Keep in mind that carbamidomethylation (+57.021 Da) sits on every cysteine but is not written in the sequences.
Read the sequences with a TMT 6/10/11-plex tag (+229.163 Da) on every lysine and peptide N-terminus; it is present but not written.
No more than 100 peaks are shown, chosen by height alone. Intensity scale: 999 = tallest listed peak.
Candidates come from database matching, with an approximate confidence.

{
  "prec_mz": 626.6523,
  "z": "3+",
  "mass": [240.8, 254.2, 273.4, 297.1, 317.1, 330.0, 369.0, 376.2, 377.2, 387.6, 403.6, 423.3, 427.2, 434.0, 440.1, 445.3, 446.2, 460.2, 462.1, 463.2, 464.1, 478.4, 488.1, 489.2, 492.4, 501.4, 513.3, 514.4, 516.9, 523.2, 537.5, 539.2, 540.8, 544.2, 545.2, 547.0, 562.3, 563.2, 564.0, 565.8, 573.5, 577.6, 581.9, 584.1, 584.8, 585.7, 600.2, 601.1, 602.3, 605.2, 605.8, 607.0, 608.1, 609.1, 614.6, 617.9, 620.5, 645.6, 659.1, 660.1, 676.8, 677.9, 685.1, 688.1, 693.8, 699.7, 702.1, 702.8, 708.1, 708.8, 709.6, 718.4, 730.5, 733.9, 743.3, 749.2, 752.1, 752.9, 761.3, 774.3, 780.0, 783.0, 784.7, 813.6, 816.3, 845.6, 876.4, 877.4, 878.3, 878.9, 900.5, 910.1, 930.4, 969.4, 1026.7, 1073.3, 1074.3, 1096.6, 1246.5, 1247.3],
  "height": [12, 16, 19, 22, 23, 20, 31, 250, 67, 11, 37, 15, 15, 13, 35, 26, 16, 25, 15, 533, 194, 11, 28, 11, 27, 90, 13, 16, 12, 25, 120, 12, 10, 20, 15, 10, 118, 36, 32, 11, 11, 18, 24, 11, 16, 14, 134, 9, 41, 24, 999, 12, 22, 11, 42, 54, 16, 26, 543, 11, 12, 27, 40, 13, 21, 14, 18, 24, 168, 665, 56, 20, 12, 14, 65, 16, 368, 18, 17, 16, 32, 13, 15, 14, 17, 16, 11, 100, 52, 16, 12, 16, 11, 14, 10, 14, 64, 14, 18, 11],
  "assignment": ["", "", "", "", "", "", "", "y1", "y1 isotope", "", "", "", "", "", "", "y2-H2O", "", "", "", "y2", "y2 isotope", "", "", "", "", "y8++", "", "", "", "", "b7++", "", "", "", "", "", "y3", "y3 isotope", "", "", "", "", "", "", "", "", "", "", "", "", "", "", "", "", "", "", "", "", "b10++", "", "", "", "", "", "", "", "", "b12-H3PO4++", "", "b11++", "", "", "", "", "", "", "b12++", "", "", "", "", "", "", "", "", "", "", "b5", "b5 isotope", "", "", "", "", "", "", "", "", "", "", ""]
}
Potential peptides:
1. GS[Phospho]FEFPVGDAVSK	0.99
Chemical formula: C77[13C]8H131N16[15N]2O27P | Calculated monoisotopic mass: 1876.9378 Da | Precursor error: -1.4 ppm | Bond coverage: 5 of 12 | Observed mass: 1876.935 Da

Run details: The sample material stems from Homo sapiens. Instrument for these spectra: Orbitrap Fusion. Low-resolution MS/MS; allow 0.5 m/z on fragment masses.